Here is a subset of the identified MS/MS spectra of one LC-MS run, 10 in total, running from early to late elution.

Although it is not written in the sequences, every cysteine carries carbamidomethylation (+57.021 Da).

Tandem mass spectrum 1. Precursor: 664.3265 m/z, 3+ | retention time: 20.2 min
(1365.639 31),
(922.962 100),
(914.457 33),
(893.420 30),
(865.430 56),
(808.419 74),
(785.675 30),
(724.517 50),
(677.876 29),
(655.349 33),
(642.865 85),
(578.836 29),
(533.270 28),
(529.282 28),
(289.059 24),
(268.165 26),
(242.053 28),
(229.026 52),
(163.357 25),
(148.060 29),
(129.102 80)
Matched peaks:
* 148.060 = y1 +E
* 724.517 = b6
* 578.836 = b10^2+
* 642.865 = b11^2+ +Q
* 808.419 = b14^2+ +SED
* 865.430 = b15^2+ +N
Match: KRVVLKSDTEQSEDNNE, highly likely
Calculated monoisotopic mass: 1989.9603 Da
Explained intensity: 36%
Source protein: Ankyrin-2 (ANK2, Q01484)
Taxon: Homo sapiens
Stretches of unproven order: K1-K6, S7-E10, S12-D14

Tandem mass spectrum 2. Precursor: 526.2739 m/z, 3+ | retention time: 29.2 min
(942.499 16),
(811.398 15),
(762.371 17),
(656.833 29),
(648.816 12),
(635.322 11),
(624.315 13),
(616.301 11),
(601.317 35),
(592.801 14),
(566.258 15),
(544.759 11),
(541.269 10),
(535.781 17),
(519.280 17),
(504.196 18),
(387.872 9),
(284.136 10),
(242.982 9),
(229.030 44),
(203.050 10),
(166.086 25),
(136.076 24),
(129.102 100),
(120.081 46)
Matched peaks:
* 166.086 = y1 +F
* 635.322 = y5
* 942.499 = b8
* 535.781 = b9^2+ +Q
* 592.801 = b10^2+ +N
* 656.833 = b11^2+ +Q
* 120.081 = immonium F
Match: KAVQEERTQNQVF, highly likely
Calculated monoisotopic mass: 1575.8005 Da
Explained intensity: 30%
Source protein: Calcium-binding and coiled-coil domain-containing protein 1 (CALCOCO1, Q9P1Z2)
Taxon: Homo sapiens
Stretches of unproven order: K1-T8

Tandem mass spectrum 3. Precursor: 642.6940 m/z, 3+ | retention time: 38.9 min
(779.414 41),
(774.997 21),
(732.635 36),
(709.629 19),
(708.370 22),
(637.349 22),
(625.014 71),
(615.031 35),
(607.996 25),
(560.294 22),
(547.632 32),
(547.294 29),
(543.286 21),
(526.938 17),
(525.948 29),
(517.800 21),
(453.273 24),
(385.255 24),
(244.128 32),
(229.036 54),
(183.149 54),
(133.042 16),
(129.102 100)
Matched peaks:
* 385.255 = y3 +PRI
* 708.370 = y6 +GHE
* 779.414 = y7 +A
* 129.102 = b2^2+ +KK
* 453.273 = b8^2+
* 517.800 = b9^2+ +E
Match: KKHQALQAEIAGHEPRI, highly likely
Calculated monoisotopic mass: 1925.0595 Da
Explained intensity: 30%
Source protein: Spectrin alpha chain, non-erythrocytic 1 (SPTAN1, Q13813)
Taxon: Homo sapiens
Stretches of unproven order: H3-A8, G12-E14, P15-I17

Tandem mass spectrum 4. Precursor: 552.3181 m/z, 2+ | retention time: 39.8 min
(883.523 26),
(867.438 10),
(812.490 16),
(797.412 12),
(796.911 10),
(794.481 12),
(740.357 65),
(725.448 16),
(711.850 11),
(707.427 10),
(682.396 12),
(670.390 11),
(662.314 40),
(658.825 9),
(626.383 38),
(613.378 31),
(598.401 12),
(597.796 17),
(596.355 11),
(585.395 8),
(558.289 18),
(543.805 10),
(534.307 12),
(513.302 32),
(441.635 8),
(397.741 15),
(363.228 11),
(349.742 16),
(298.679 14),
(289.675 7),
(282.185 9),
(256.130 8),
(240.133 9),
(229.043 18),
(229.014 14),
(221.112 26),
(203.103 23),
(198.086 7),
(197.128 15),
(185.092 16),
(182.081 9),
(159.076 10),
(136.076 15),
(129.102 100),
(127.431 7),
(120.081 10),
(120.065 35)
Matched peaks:
* 120.065 = y1 +T
* 221.112 = y2 +T
* 513.302 = b5
* 626.383 = b6 +I
* 725.448 = b7 +V
* 363.228 = b7^2+
* 812.490 = b8 +S
* 883.523 = b9 +A
* 203.103 = y2-H2O
* 794.481 = b8-H2O
* 397.741 = b8-H2O^2+
* 543.805 = parent-NH3^2+
Match: KSTPVIVSATT, almost certain
Calculated monoisotopic mass: 1102.6234 Da
Explained intensity: 31%
Source protein: A-kinase anchor protein 12 (AKAP12, Q02952)
Taxon: Homo sapiens
Stretches of unproven order: K1-V5

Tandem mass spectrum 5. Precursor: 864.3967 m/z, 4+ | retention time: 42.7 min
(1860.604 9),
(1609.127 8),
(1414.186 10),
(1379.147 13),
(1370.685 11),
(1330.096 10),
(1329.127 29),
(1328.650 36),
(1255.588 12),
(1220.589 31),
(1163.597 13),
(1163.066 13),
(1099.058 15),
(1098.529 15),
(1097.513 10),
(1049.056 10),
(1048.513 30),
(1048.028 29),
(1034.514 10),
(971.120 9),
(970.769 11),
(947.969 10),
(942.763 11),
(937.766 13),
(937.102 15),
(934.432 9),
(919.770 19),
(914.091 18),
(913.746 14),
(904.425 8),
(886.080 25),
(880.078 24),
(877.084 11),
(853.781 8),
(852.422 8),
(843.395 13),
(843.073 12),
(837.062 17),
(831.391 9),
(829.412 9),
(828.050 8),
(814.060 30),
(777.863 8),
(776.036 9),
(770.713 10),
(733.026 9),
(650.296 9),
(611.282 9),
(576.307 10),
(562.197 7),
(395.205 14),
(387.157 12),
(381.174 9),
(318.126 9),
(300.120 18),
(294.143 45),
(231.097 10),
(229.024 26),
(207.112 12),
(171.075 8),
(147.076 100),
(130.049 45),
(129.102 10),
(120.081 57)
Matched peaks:
* 147.076 = y1 +Q
* 294.143 = y2 +F
* 381.174 = y3 +S
* 395.205 = b3 +KEH
* 576.307 = b10^2+
* 947.969 = b18^2+
* 1048.028 = b20^2+ +TV
* 1098.529 = b21^2+ +T
* 1163.066 = b22^2+ +E
* 1220.589 = b23^2+ +D
* 814.060 = b23^3+
* 843.073 = b24^3+ +S
* 886.080 = b25^3+ +E
* 1379.147 = b26^2+ +T
* 919.770 = b26^3+
* 130.049 = y1-NH3
* 1255.588 = b24-NH3^2+
* 231.097 = int TE
* 120.081 = immonium F
Match: KEHPTTKDITGGSEERGATVTEDSETSTESFQ, highly likely
Calculated monoisotopic mass: 3453.5656 Da
Explained intensity: 47%
Source protein: Ankyrin-2 (ANK2, Q01484)
Taxon: Homo sapiens
Stretches of unproven order: K1-H3, P4-T10, G11-A18, T19-V20, S27-E29

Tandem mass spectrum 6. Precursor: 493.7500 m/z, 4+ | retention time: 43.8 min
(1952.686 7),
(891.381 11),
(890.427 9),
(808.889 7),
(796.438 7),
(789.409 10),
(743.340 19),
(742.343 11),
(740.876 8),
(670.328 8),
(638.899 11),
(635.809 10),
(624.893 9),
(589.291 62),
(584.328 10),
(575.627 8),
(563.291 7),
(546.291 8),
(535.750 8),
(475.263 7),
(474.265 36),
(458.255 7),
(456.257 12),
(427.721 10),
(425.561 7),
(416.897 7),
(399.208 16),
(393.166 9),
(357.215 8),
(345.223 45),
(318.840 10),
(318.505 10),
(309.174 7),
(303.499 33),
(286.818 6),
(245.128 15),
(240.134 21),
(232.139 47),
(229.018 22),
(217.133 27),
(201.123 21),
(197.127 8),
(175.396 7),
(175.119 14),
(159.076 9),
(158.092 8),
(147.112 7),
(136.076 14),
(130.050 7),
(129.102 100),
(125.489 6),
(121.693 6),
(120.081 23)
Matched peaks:
* 175.119 = y1 +R
* 232.139 = y2 +G
* 345.223 = y3 +L
* 474.265 = y4 +E
* 589.291 = y5 +D
* 789.409 = y7 +SL
* 584.328 = y10^2+ +HKL
* 357.215 = b3 +KEV
* 535.750 = b9^2+
* 635.809 = b11^2+ +LS
* 158.092 = y1-NH3
* 456.257 = y4-H2O
* 240.134 = b2-H2O
* 890.427 = b16-H2O^2+
Match: KEVAM[Oxidation]DDHKLSLDELGR, almost certain
Calculated monoisotopic mass: 1970.9731 Da
Explained intensity: 37%
Source protein: Sodium/potassium-transporting ATPase subunit alpha-2 (ATP1A2, P50993)
Taxon: Homo sapiens
Stretches of unproven order: K1-V3, A4-D7, H8-K9

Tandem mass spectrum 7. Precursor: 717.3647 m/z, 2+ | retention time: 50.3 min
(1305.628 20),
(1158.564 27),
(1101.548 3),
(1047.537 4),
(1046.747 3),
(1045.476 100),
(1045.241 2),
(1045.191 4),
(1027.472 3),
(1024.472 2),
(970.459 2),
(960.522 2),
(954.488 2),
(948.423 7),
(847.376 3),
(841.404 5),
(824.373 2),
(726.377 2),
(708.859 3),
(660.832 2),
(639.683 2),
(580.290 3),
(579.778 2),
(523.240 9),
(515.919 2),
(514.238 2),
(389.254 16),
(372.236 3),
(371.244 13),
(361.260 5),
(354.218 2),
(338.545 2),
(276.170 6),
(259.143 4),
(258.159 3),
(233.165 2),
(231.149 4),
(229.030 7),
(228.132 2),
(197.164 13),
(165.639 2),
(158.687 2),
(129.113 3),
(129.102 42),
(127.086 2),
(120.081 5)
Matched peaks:
* 847.376 = y7
* 948.423 = y8 +T
* 1045.476 = y9 +P
* 523.240 = y9^2+
* 1158.564 = y10 +L
* 579.778 = y10^2+
* 1305.628 = y11 +F
* 276.170 = b2 +KF
* 389.254 = b3 +L
* 1027.472 = y9-H2O
* 514.238 = y9-H2O^2+
* 258.159 = b2-H2O
* 259.143 = b2-NH3
* 371.244 = b3-H2O
* 361.260 = a3
* 708.859 = parent-NH3^2+
* 726.377 = int PTELRE
* 120.081 = immonium F
* 129.113 = immonium R
Match: KFLPTELREDEG, highly likely
Calculated monoisotopic mass: 1432.7198 Da
Explained intensity: 66%
Source protein: Talin-2 (TLN2, Q9Y4G6)
Taxon: Homo sapiens
Stretches of unproven order: E6-G12

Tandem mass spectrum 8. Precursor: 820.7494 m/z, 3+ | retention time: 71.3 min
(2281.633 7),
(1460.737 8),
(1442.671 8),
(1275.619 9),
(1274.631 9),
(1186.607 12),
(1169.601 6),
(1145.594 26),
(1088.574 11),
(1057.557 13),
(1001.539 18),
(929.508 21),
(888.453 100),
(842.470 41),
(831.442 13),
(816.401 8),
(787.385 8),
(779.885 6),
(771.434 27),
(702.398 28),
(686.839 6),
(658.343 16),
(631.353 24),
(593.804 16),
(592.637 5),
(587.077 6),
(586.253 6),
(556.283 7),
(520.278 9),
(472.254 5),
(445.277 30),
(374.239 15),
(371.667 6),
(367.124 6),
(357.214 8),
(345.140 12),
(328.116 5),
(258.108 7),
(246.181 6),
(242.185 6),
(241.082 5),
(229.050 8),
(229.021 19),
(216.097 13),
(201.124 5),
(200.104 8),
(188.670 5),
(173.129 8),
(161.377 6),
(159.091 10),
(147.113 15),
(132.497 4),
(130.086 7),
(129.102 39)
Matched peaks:
* 147.113 = y1 +K
* 246.181 = y2 +V
* 374.239 = y3 +Q
* 445.277 = y4 +A
* 631.353 = y5 +W
* 702.398 = y6 +A
* 831.442 = y7 +E
* 888.453 = y8 +G
* 1001.539 = y9 +L
* 1088.574 = y10 +S
* 1145.594 = y11 +G
* 1274.631 = y12 +E
* 242.185 = b2 +KL
* 658.343 = b6
* 771.434 = b7 +L
* 842.470 = b8 +A
* 929.508 = b9 +S
* 1057.557 = b10 +Q
* 1186.607 = b11 +E
* 593.804 = b11^2+
* 686.839 = b13^2+ +EG
* 129.102 = y1-H2O
* 130.086 = y1-NH3
* 357.214 = y3-NH3
* 520.278 = b10-H2O^2+
* 1442.671 = b14-NH3
* 173.129 = int LS-CO
* 200.104 = int AQ
* 201.124 = int LS
* 216.097 = int SQ
* 258.108 = int QE
* 345.140 = int SQE
* 159.091 = immonium W
Match: KLSQNSLASQEEGSLGEAWAQVK, almost certain
Calculated monoisotopic mass: 2459.2292 Da
Explained intensity: 80%
Source protein: Growth arrest-specific protein 7 (GAS7, O60861)
Taxon: Homo sapiens
Stretches of unproven order: K1-L2, S3-S6

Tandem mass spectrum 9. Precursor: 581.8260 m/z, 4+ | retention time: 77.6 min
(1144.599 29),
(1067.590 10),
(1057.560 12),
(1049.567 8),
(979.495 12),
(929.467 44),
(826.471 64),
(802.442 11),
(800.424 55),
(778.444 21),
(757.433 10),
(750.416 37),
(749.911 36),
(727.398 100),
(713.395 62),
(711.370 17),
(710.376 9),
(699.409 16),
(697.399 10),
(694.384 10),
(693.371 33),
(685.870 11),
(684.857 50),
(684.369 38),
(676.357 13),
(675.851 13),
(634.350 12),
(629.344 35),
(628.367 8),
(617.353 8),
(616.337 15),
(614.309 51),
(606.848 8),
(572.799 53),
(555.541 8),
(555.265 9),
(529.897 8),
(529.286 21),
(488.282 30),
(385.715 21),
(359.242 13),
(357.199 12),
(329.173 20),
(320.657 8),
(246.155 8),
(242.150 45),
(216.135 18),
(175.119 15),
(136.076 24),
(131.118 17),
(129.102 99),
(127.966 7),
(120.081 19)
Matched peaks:
* 175.119 = y1 +R
* 246.155 = y2 +A
* 359.242 = y3 +I
* 488.282 = y4 +E
* 616.337 = y5 +Q
* 713.395 = y6 +P
* 357.199 = y6^2+
* 800.424 = y7 +S
* 929.467 = y8 +E
* 1057.560 = y9 +K
* 529.286 = y9^2+
* 1144.599 = y10 +S
* 572.799 = y10^2+
* 629.344 = y11^2+ +I
* 693.371 = y12^2+ +Q
* 749.911 = y13^2+ +L
* 614.309 = b6
* 727.398 = b7 +L
* 826.471 = b8 +V
* 1067.590 = b10 +LQ
* 684.369 = y12-H2O^2+
* 684.857 = y12-NH3^2+
* 710.376 = b7-NH3
* 216.135 = int SK
* 242.150 = int LQ
* 750.416 = y13^2+ isotope
Match: KEIGADLVLQISKESPQEIAR, almost certain
Calculated monoisotopic mass: 2323.2747 Da
Explained intensity: 68%
Source protein: Sorbitol dehydrogenase (SORD, Q00796)
Taxon: Homo sapiens
Stretches of unproven order: K1-D6

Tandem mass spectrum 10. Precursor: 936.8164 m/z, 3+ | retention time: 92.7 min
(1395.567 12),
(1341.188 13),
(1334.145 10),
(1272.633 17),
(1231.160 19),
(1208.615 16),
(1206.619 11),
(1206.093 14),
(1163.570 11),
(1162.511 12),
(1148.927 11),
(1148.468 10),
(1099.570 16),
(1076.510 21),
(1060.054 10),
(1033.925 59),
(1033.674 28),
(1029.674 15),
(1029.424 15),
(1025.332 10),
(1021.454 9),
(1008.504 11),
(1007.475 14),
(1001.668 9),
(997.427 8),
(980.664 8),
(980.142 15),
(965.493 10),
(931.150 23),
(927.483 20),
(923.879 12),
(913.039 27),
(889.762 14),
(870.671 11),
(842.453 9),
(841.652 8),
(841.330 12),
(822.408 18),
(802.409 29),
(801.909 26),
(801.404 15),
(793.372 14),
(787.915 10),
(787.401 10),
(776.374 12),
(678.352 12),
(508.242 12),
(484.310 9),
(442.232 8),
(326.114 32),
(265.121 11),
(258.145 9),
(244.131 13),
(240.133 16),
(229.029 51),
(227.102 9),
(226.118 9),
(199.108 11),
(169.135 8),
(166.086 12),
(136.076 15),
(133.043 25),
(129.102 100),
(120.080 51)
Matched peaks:
* 265.121 = y2 +VM[Oxidation]
* 508.242 = y4 +DK
* 678.352 = y6 +AV
* 793.372 = y7 +D
* 1007.475 = y9 +DV
* 258.145 = b2 +KE
* 484.310 = b4 +LL
* 842.453 = b7 +QTE
* 1208.615 = b22^2+
* 240.133 = b2-H2O
* 931.150 = parent-NH3^3+
* 120.080 = immonium F
Match: KELLQTELSGFLDAQKDVDAVDKVM[Oxidation], highly likely
Calculated monoisotopic mass: 2807.4263 Da
Explained intensity: 18%
Source protein: Protein S100-A1 (S100A1, P23297)
Taxon: Homo sapiens
Stretches of unproven order: K1-E2, Q5-E7, L8-K16, D17-V18, A20-V21, V24-M25

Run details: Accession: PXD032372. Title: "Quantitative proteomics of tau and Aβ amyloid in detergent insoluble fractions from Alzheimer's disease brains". The analysed material came from Homo sapiens. Experimental condition: material: frontal cortex; clinical group: Alzheimer's disease. Enzymatic digestion was performed using Lys-N. The spectra come from Orbitrap Eclipse, and fragmentation was by HCD.